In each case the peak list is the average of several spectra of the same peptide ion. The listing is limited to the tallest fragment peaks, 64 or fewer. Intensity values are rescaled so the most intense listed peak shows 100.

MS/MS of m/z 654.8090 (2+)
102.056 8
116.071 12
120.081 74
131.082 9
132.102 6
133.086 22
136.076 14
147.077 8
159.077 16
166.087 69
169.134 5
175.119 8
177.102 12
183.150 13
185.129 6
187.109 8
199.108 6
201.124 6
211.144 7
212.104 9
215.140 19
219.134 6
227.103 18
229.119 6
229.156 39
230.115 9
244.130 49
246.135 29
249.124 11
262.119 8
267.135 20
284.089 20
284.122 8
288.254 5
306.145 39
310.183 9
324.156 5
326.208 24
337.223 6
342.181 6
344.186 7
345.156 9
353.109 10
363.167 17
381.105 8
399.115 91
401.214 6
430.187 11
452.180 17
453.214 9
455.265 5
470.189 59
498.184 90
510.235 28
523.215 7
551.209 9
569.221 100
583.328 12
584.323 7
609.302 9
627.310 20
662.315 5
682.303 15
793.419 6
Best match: E[Glu->pyro-Glu]GDDVALVGFGTF
Certainty: firm, 99%
PTMs: cyclisation to pyroglutamate on E1
Elemental formula: C60H85N13O20
Intensity explained: 61%
Cleavages seen: 8 of 12
Protein match: DNA-binding protein HU-beta (hupB, P0ACF4)
Taxon: Escherichia coli
Stretches of unproven order: E1-D3, V8-F10
Peak assignments: 120.081 (Imm-F), 131.082 (int. GT-CO), 159.077 (int. GT), 166.087 (y1), 185.129 (int. AL), 249.124 (y2-H2O), 262.119 (int. GFG), 267.135 (y2), 284.089 (b3), 306.145 (y3-H2O), 324.156 (y3), 363.167 (int. GFGT), 381.105 (b4-H2O), 399.115 (b4), 453.214 (y4-H2O), 470.189 (a5), 498.184 (b5), 510.235 (y5-H2O), 551.209 (b6-H2O), 569.221 (b6), 609.302 (y6-H2O), 627.310 (y6), 682.303 (b7), 793.419 (y8-H2O)

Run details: The sample was taken from Escherichia coli. The peptide ions were fragmented by HCD.